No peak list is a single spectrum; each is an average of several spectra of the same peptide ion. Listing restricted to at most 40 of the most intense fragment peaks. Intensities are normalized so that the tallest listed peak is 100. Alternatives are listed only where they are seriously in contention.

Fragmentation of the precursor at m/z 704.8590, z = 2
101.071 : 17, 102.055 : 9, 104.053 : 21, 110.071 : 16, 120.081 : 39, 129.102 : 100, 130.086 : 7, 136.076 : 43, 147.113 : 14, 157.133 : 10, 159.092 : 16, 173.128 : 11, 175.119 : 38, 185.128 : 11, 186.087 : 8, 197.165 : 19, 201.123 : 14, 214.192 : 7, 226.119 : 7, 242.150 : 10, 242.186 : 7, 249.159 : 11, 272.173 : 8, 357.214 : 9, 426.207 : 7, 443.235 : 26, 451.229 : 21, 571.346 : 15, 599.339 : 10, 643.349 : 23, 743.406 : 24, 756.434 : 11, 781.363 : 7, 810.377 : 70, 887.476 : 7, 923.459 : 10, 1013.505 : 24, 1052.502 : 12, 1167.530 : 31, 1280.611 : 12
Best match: KIDEIPFDFER
Estimated probability: 99%
Mods: none | Chemical formula: C65H97N15O20 | Monoisotopic mass: 1407.7034 Da | Source protein: Magnesium-transporting ATPase, P-type 1 (mgtA, P0ABB8) | Protein positions: 439-449 | Residues the ladder does not order: P6-D8, F9-E10
Peak assignments: 175.119 y(1) +R; 451.229 y(3) +FE; 810.377 y(6) +PFD; 923.459 y(7) +I; 1052.502 y(8) +E; 1167.530 y(9) +D; 1280.611 y(10) +I; 242.186 b(2) +KI; 357.214 b(3) +D; 599.339 b(5) +EI; 214.192 a(2); 571.346 a(5); 102.055 imm E; 120.081 imm F

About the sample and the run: Organism(s): Escherichia coli. Dissociation method: HCD.